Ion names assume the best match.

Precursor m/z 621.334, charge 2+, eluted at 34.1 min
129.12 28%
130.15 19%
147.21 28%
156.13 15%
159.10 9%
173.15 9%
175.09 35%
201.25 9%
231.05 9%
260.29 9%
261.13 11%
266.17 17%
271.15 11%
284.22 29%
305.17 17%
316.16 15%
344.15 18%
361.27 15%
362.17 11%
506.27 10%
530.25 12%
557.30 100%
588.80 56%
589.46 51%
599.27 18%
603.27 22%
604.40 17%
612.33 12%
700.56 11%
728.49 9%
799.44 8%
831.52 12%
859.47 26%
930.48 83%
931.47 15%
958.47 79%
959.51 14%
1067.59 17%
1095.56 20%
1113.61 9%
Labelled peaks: y1 147.21; y2 284.22; y6 799.44; y8++ 506.27; b2 231.05; b3 344.15; b5 599.27; b7 859.47; b8 958.47; b9 1095.56; y1-H2O 129.12; y2-H2O 266.17; a3 316.16; a8 930.48; a9 1067.59; p-H2O++ 612.33; b8 M+1 959.51
Proposed sequence: DDLVRPYVHK (very strong, 99%)
Molecular formula: C56H88N16O16
Calculated monoisotopic mass: 1240.6564 Da
Intensity explained: 47%
Order not fixed by the main ion series: P6-Y7

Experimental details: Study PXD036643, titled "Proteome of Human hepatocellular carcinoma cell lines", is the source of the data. The sample comes from Homo sapiens. The sample: run type: fraction series; strain: HCCLM3; material: cultured cells; health: hepatocellular carcinoma; medium: DMEM with 10% fetal bovine serum; extract: whole-cell lysate tryptic peptides, high-pH reversed-phase fractionated; fraction: 5. Cleaved with trypsin. Precursors were fragmented using HCD; instrument: Q Exactive HF. MS2 resolution: low (0.5 m/z tolerance).